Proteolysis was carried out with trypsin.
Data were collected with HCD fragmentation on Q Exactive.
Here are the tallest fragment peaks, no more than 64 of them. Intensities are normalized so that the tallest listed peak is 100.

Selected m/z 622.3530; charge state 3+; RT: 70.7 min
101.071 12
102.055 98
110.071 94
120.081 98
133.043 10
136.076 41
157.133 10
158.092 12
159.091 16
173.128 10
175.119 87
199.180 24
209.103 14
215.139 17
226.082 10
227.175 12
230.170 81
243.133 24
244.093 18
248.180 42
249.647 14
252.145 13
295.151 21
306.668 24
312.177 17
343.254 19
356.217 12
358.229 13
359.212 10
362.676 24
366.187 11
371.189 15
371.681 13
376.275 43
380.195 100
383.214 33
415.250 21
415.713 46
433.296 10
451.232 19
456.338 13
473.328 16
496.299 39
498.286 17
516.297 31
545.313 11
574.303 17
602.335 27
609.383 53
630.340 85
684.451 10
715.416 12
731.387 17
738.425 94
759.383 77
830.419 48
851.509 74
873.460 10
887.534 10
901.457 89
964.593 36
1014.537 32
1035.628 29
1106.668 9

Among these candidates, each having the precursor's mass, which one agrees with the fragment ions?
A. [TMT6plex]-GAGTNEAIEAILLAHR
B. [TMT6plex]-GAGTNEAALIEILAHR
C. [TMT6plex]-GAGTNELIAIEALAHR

Candidate B: [TMT6plex]-GAGTNEAALIEILAHR. In terms of matched b and y ions, the counts are 13 for A, 18 for B and 10 for C.

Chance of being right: 0.99
Assignments: 102.055: immonium E | 110.071: immonium H | 158.092: y1-NH3 | 175.119: y1 | 199.180: int. LI-CO | 209.103: int. AH | 215.139: int. IE-CO | 226.082: int. NE-H2O | 227.175: int. LI | 230.170: tag ion | 243.133: int. IE | 244.093: int. NE | 295.151: y2-NH3 | 312.177: y2 | 356.217: int. LIE | 358.229: b2 | 366.187: y3-NH3 | 383.214: y3 | 415.250: b3 | 496.299: y4 | 498.286: b4-H2O | 516.297: b4 | 609.383: y5 | 630.340: b5 | 731.387: a6 | 738.425: y6 | 759.383: b6 | 830.419: b7 | 851.509: y7 | 873.460: a8 | 901.457: b8 | 964.593: y8 | 1014.537: b9 | 1035.628: y9 | 1106.668: y10